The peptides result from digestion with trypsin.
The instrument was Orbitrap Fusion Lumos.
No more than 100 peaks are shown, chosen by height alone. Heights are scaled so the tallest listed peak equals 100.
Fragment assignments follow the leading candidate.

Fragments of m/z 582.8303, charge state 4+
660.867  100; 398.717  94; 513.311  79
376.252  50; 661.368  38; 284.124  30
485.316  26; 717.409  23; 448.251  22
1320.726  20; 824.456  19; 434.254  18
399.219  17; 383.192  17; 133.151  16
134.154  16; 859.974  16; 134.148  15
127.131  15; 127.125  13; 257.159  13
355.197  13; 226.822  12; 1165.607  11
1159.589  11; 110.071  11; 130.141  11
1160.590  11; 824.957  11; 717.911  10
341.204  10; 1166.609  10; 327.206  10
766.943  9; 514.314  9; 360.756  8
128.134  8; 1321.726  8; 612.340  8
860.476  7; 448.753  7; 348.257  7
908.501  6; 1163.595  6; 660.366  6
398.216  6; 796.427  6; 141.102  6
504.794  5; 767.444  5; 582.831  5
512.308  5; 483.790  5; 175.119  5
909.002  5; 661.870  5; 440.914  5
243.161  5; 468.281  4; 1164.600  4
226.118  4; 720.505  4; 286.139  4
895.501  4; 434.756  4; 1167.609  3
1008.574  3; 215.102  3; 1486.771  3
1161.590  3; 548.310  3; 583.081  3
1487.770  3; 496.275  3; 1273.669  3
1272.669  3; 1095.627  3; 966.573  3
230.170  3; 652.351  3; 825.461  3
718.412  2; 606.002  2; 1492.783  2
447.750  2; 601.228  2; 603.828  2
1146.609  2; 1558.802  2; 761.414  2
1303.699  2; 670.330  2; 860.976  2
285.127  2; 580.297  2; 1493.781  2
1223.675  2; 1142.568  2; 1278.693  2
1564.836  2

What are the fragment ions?
110.071 [immonium H], 127.125 [tag reporter], 127.131 [tag reporter], 128.134 [tag reporter], 130.141 [tag reporter], 133.151 [tag reporter], 134.148 [tag reporter], 134.154 [tag reporter], 175.119 [y1+], 215.102 [int DV], 226.118 [int PQ], 257.159 [b2++], 284.124 [int PAD], 285.127 [int PAD M+1], 286.139 [int ADV], 341.204 [b4++], 348.257 [a1+], 360.756 [y3++], 376.252 [b1+], 383.192 [int PADV], 398.717 [b5++], 399.219 [b5++ M+1], 440.914 [y8+++], 448.251 [b6++], 448.753 [b6++ M+1], 483.790 [y5++], 485.316 [a2+], 496.275 [int PADVL], 504.794 [b7++], 513.311 [b2+], 514.314 [b2+ M+1], 548.310 [y6++], 582.831 [precursor++++], 583.081 [precursor++++ M+1], 601.228 [int PQEMD], 603.828 [y7-NH3++], 606.002 [y13+++], 612.340 [y7++], 652.351 [y8-NH3++], 660.867 [y8++], 661.368 [y8++ M+1], 661.870 [y8++ M+2], 717.409 [y9++], 717.911 [y9++ M+1], 718.412 [y9++ M+2], 720.505 [y3+], 766.943 [y10++], 767.444 [y10++ M+1], 796.427 [b5+], 824.456 [y11++], 824.957 [y11++ M+1], 825.461 [y11++ M+2], 859.974 [y12++], 860.476 [y12++ M+1], 860.976 [y12++ M+2], 895.501 [b6+], 908.501 [y13++], 909.002 [y13++ M+1], 966.573 [y5+], 1008.574 [b7+], 1223.675 [y7+], 1303.699 [y8-NH3+], 1320.726 [y8+], 1321.726 [y8+ M+1]

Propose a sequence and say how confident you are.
{"(+304.21)-AHPADVLPQEMDK(+304.21)LR": 0.99}